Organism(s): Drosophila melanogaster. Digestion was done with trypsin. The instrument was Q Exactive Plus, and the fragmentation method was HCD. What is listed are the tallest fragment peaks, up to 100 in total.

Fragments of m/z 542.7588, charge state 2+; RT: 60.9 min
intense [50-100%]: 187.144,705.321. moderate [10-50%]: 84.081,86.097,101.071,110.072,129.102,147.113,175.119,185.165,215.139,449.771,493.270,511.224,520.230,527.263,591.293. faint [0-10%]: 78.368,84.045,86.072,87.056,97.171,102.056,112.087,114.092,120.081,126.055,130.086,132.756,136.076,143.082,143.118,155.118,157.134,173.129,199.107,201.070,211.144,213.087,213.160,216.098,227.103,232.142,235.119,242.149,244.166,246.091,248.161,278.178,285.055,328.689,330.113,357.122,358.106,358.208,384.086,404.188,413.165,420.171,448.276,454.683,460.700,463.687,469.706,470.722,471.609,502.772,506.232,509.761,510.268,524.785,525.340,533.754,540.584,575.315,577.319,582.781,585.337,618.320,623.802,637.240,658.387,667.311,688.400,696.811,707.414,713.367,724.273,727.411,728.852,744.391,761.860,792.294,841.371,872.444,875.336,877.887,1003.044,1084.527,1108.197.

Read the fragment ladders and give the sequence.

In neutral form, the 2+ precursor at m/z 542.7588 has a mass of 1083.503 Da.

For the y series, read from the C-terminus and start from water plus a proton (19.018):
y1 147.113: +128.095 = K
y2 248.161: +101.048 = T
y4 448.276: +200.115 = maybe L/I + S, or T + V; order not shown
y5 585.337: +137.061 = H
y7 727.411: +142.074 = a mass that would fit A + A
MH+ exceeds the last y ion by 357.10, corresponding to maybe C(+125.05) + E; order not shown

In the b series, reading runs from the N-terminus and begins at a proton (1.007):
b2 358.106: +357.099 = maybe C(+125.05) + E; order not shown
b? 637.240: +279.134 = a stretch of undetermined residues
b? 724.273: +87.033 = S
Final b -> MH+ less water: 342.23 = a stretch of undetermined residues

The complement of y 248.161 lies 113.08 from b 724.273: L/I

What the steps support is <357.099><142.074>HSLTK; they leave the rest open. Each L may be isoleucine.

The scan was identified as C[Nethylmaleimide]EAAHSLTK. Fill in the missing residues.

357.099 = C[Nethylmaleimide]E (calculated 357.099)
142.074 = AA (calculated 142.074)
Whole peptide: calculated 1083.502 Da, measured 1083.503.

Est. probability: 0.99
Ion assignments: [(86.10, "L/I immonium"), (129.10, "y1-H2O"), (84.08, "K-NH3 immonium"), (110.07, "H immonium"), (147.11, "y1"), (533.75, "prec-H2O 2+"), (448.28, "y4"), (84.05, "E-H2O immonium"), (102.06, "E immonium"), (130.09, "y1-NH3"), (201.07, "a1"), (585.34, "y5"), (460.70, "b8-H2O 2+"), (727.41, "y7"), (248.16, "y2"), (358.11, "b2"), (469.71, "b8 2+"), (637.24, "b5"), (724.27, "b6"), (328.69, "y6 2+"), (330.11, "a2")]